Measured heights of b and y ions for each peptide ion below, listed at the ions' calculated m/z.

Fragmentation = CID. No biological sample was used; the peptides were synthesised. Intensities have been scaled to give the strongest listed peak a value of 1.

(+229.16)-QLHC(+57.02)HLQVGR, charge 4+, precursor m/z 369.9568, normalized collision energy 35
175.119 <0.05> y1
230.137 <0.04> y4++
232.140 <0.14> y2
286.679 <0.20> y5++
290.485 <0.17> y7+++
302.492 <0.06> b5+++
304.690 <0.07> b3++
331.209 <0.58> y3
336.172 <0.09> y8+++
340.187 <0.08> b6+++
355.209 <0.09> y6++
358.229 <0.15> b1
373.866 <0.03> y9+++
382.873 <0.29> b7+++
384.705 <0.06> b4++
415.896 <0.02> b8+++
435.224 <0.33> y7++
453.234 <1.00> b5++
459.267 <0.26> y4
471.313 <0.11> b2
503.754 <0.12> y8++
509.776 <0.21> b6++
560.296 <0.01> y9++
572.352 <0.04> y5
573.806 <0.08> b7++
608.372 <0.05> b3
768.402 <0.06> b4

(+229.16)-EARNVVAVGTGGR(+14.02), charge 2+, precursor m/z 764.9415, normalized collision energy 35
303.178 <0.02> y3
359.213 <0.06> b1
404.225 <0.02> y4
415.248 <0.01> y9++
430.250 <0.03> b2
449.769 <0.02> b6++
461.247 <0.03> y5
472.270 <0.02> y10++
485.288 <0.02> b7++
534.822 <0.04> b8++
550.320 <0.04> y11++
560.315 <0.05> y6
563.333 <0.03> b9++
586.351 <1.00> b3
613.856 <0.03> b10++
631.352 <0.07> y7
642.367 <0.04> b11++
670.878 <0.08> b12++
700.394 <0.26> b4
730.421 <0.08> y8
799.462 <0.03> b5
829.489 <0.06> y9
898.531 <0.03> b6
943.532 <0.10> y10
969.568 <0.05> b7
1068.636 <0.09> b8
1099.633 <0.02> y11
1125.658 <0.03> b9
1170.670 <0.03> y12
1226.705 <0.02> b10
1283.727 <0.02> b11
1340.748 <0.06> b12

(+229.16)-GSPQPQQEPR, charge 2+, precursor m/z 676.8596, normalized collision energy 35
272.172 <0.59> y2
287.192 <0.07> b1
374.224 <0.26> b2
401.214 <0.02> y3
490.251 <0.02> y8++
529.273 <0.07> y4
599.335 <0.63> b4
657.331 <0.05> y5
754.384 <0.35> y6
824.446 <0.11> b6
882.443 <0.02> y7
952.505 <0.14> b7
979.496 <0.57> y8
1066.528 <0.13> y9
1081.548 <1.00> b8
1178.600 <0.01> b9

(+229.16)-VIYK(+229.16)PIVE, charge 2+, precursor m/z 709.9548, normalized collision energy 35
247.129 <0.01> y2
329.239 <0.19> b1
442.323 <0.14> b2
457.266 <0.05> y4
481.826 <0.49> b4++
530.352 <0.03> b5++
586.894 <0.76> b6++
605.386 <0.10> b3
636.428 <1.00> b7++
814.524 <0.11> y5
962.644 <0.14> b4
977.587 <0.19> y6
1090.671 <0.27> y7

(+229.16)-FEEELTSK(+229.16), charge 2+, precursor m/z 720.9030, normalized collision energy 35
376.276 <0.47> y1
377.239 <0.41> b1
463.308 <0.60> y2
468.266 <0.09> y6++
506.281 <0.85> b2
564.355 <0.70> y3
635.324 <0.72> b3
677.440 <1.00> y4
764.366 <0.90> b4
806.482 <0.65> y5
877.450 <0.67> b5
935.525 <0.82> y6
978.498 <0.36> b6
1064.567 <0.65> y7
1065.530 <0.34> b7

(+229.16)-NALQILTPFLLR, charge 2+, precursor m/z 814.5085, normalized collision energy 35
288.203 <0.01> y2
344.213 <0.40> b1
401.287 <0.03> y3
415.250 <0.39> b2
528.334 <0.54> b3
645.408 <0.55> y5
656.393 <1.00> b4
746.456 <0.48> y6
769.477 <0.63> b5
859.540 <0.67> y7
882.561 <0.58> b6
972.624 <0.62> y8
983.609 <0.81> b7
1100.683 <0.75> y9
1213.767 <0.54> y10
1227.730 <0.08> b9
1284.804 <0.53> y11
1340.814 <0.06> b10
1453.898 <0.12> b11

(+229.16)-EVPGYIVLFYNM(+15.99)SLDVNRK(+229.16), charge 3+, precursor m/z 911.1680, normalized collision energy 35
359.213 <0.40> b1
373.248 <0.60> y4++
376.276 <0.20> y1
458.281 <0.60> b2
775.419 <0.40> b5
860.515 <0.40> y5
888.503 <0.40> b6
987.571 <0.20> b7
1100.655 <0.20> b8
1137.611 <1.00> y17++
1178.614 <0.20> b18++

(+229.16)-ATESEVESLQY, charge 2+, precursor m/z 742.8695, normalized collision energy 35
310.140 <0.30> y2
423.224 <0.15> y3
510.256 <0.12> y4
531.298 <0.39> b3
618.330 <0.03> b4
639.298 <0.21> y5
747.372 <0.06> b5
846.441 <0.42> b6
867.409 <0.06> y7
975.483 <0.48> b7
1062.515 <0.27> b8
1175.599 <1.00> b9

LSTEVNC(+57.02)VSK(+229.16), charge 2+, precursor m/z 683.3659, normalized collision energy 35
302.171 <0.01> b3
376.276 <0.25> y1
418.729 <0.03> y5++
431.214 <0.06> b4
463.308 <1.00> y2
468.263 <0.02> y6++
530.282 <0.12> b5
532.784 <0.04> y7++
562.376 <0.34> y3
583.308 <0.23> y8++
626.824 <0.08> y9++
644.325 <0.11> b6
722.407 <0.31> y4
804.356 <0.07> b7
836.450 <0.77> y5
903.424 <0.15> b8
935.518 <0.22> y6
990.456 <0.05> b9
1064.561 <0.05> y7
1165.608 <0.01> y8